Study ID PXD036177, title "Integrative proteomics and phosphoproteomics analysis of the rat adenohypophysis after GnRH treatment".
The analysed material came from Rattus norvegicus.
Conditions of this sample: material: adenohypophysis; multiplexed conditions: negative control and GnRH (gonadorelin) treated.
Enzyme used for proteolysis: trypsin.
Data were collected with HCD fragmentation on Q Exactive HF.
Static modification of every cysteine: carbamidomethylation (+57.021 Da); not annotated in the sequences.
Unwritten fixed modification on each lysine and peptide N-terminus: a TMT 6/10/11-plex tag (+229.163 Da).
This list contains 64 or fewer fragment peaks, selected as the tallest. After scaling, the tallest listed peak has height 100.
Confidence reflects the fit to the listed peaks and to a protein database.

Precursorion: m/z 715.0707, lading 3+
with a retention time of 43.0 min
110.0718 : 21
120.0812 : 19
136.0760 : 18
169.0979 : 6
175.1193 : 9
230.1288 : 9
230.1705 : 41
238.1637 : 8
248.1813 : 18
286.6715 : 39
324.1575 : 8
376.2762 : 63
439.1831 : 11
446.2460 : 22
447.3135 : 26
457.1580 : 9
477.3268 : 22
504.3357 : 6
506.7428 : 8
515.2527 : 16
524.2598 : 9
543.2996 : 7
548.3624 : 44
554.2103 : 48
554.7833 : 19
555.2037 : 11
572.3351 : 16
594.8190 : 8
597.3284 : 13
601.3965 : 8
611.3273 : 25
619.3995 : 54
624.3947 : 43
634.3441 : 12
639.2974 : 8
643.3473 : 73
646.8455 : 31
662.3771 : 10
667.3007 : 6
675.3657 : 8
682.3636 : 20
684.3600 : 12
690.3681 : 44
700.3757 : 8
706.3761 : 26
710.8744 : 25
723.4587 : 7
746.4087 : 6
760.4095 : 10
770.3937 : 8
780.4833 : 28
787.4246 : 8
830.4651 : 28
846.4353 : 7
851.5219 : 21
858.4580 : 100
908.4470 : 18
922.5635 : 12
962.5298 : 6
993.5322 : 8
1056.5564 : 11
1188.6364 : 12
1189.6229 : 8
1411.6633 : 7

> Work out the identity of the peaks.
376.2762,y1 +K
477.3268,y2 +T
624.3947,y3 +F
723.4587,y4 +V
780.4833,y5 +G
851.5219,y6 +A
922.5635,y7 +A
572.3351,b3 +RAN[Deamidated]
286.6715,b3(2+)
787.4246,b5 +NT
554.7833,b8(2+) +TYG
611.3273,b9(2+) +L
646.8455,b10(2+) +A
682.3636,b11(2+) +A
710.8744,b12(2+) +G
760.4095,b13(2+) +V
770.3937,b5-17
120.0812,Imm-F
136.0760,Imm-Y
230.1705,whole tag

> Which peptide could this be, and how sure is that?
1) RAN[Deamidated]NTTYGLAAGVFTK (confident)

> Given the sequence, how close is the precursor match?
The calculated m/z is 715.0686, so the error is +3.0 ppm.

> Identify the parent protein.
Aldehyde dehydrogenase 1A1 (Aldh1a1, P51647), residues 420 to 435.

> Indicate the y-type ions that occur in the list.
y1, y2, y3, y4, y5, y6 and y7.